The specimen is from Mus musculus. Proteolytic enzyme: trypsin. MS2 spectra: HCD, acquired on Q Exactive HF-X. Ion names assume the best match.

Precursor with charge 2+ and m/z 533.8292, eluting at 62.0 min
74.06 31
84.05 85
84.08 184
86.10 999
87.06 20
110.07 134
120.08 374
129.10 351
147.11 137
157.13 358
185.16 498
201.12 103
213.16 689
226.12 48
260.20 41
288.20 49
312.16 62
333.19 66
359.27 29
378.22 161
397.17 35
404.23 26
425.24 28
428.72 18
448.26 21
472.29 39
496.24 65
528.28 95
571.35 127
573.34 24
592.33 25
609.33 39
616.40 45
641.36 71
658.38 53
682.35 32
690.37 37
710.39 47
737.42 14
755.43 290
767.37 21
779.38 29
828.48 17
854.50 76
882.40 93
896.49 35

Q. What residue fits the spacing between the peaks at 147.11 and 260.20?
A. That is a gap of 113.09, so it matches leucine or isoleucine (L/I) (residue mass 113.08).

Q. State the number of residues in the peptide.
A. It has 10 residues.

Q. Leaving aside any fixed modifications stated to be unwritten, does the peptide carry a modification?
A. Modifications to report: none.

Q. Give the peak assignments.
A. y1 147.11; y2 260.20; y3 359.27; y5 571.35; y6 658.38; y7 755.43; y7^2+ 378.22; y8 854.50; b2 213.16; y1-18 129.10; y7-18 737.42; a2 185.16; int PDV 312.16; int PSPD 397.17; int PDVL 425.24; int PSPDV 496.24; int PSPDVL 609.33; Imm-K-17 84.08; Imm-L/I 86.10

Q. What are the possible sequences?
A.
1. LVVPSPDVLK - confident, 99%
Probably mixed in: ISDFGWSVHTPSLR, 3+, precursor 534.61. Ions: b2 201.12; y2 288.20; y4 472.29; y5 573.34; y6 710.39; y8 896.49